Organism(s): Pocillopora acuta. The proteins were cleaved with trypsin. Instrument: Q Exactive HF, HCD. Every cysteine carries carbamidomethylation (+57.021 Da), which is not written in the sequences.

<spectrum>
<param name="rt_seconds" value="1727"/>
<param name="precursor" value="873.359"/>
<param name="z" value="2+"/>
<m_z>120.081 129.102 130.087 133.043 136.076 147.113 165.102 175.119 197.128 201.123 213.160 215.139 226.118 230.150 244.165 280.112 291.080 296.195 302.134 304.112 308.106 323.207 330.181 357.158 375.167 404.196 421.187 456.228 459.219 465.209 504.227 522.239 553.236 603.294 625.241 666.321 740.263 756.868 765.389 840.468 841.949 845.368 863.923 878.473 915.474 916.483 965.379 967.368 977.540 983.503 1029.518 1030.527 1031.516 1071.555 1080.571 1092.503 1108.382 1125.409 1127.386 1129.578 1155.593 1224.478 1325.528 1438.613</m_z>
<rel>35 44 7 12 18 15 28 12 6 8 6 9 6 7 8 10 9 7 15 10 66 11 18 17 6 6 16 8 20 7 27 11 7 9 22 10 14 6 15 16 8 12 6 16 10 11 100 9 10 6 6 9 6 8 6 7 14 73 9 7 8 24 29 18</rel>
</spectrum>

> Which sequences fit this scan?
FCLTVCPQDCCSAK (99%)

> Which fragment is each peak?
immonium F (120.081), y1-H2O (129.102), y1-NH3 (130.087), immonium C(cam) (133.043), y1 (147.113), internal-LT-H2O (197.128), y2-NH3 (201.123), internal-LT (215.139), internal-PQ (226.118), a2 (280.112), b2 (308.106), internal-VCP (357.158), internal-CLT (375.167), b3 (421.187), y4 (465.209), b4-H2O (504.227), b4 (522.239), b5-H2O (603.294), y5 (625.241), y6 (740.263), y8 (965.379), y9-NH3 (1108.382), y9 (1125.409), y10 (1224.478), y11 (1325.528), y12 (1438.613)

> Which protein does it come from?
Uncharacterized protein (pdam_00008445, A0A3M6TVW9, Pocillopora damicornis), residues 443 to 456 (not unique: other genes encoding it, 1).

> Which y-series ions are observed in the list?
y1, y4, y5, y6, y8, y9, y10, y11 and y12.